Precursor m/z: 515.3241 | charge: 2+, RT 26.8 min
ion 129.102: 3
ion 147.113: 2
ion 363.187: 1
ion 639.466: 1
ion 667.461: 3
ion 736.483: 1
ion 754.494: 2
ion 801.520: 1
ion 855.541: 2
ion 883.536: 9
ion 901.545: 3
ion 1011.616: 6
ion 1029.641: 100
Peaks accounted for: 1029.641 = parent, 883.536 = b8, 901.545 = y8, 129.102 = y1-H2O, 667.461 = b6, 855.541 = a8, 147.113 = y1, 754.494 = b7, 363.187 = y3, 736.483 = b7-H2O, 639.466 = a6
Shortlist:
1) KLRGIVSEK: 99%
PTMs: none; Elemental formula: C45H84N14O13; Monoisotopic mass: 1028.6342 Da; Precursor error: -0.6 ppm; Explained intensity: 94%; Backbone bonds with an ion: 4 of 8; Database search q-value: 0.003; Protein: Centromere-associated protein E (CENPE, Q02224); Organism: Homo sapiens; Residues the ladder does not order: L2-V6

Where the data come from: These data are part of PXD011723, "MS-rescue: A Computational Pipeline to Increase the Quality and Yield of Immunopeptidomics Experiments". Sample species: Homo sapiens. No protease was added before measurement. Note that the instrument was Orbitrap Fusion Lumos.